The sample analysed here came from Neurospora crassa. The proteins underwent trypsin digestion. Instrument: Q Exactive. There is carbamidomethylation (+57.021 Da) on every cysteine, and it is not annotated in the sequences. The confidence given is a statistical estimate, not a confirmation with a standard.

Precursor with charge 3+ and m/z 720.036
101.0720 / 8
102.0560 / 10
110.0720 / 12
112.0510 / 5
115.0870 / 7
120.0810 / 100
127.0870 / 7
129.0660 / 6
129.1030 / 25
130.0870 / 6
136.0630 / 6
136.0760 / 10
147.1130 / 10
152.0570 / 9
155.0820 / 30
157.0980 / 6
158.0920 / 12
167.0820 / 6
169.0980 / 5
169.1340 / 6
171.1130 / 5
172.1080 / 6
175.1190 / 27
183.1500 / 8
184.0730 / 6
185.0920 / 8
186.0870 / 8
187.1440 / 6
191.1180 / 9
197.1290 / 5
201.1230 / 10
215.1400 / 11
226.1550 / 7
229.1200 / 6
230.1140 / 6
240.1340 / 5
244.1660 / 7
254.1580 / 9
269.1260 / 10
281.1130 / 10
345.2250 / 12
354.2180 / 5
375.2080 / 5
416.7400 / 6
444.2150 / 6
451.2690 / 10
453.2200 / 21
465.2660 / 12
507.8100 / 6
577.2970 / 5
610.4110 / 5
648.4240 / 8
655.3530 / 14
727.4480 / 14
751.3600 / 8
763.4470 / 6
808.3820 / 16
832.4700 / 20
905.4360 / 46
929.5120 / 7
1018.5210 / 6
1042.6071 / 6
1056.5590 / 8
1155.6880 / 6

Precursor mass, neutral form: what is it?
That works out to 2157.086 Da: (m/z − 1.00728) × 3.

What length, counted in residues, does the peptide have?
20 residues long.

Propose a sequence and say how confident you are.
RPPALLDS(ph)PLLPGSSATTER (confidence 0.99)

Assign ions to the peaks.
102.0560 immonium E, 158.0920 y1-NH3, 175.1190 y1, 254.1580 b2, 416.7400 b8-H3PO4^2+, 444.2150 y9-H2O^2+, 453.2200 y9^2+, 465.2660 b9-H3PO4^2+, 577.2970 y5, 648.4240 b6, 751.3600 y7, 763.4470 b7, 808.3820 y8, 832.4700 b8-H3PO4, 905.4360 y9, 929.5120 b9-H3PO4, 1018.5210 y10, 1042.6071 b10-H3PO4, 1155.6880 b11-H3PO4

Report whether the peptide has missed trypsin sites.
None.

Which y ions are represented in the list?
y1, y5, y7, y8, y9 and y10.